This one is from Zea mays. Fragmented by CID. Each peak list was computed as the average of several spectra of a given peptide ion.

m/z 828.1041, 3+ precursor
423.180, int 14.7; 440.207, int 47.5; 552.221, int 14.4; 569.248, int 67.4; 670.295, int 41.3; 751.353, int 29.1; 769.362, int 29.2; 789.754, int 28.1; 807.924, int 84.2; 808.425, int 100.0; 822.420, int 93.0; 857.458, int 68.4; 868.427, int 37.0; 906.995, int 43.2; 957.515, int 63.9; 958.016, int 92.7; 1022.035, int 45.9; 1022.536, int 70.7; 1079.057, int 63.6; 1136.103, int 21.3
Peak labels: b4-17 (423.180) | b4 (440.207) | b5-17 (552.221) | b5 (569.248) | b6 (670.295) | b7-18 (751.353) | b7 (769.362) | y20(3+) (789.754) | y13(2+) (807.924) | y13(2+) 13C (808.425) | p-17(3+) (822.420) | y14(2+) (857.458) | b8 (868.427) | y15(2+) (906.995) | y16(2+) (957.515) | y16(2+) 13C (958.016) | y17(2+) (1022.035) | y17(2+) 13C (1022.536) | y18(2+) (1079.057)
First choice: DPLNETVVPEGYHEYLRPLLK
Chance of being right: 90%
Monoisotopic mass: 2481.2904 Da
Intensity explained: 98%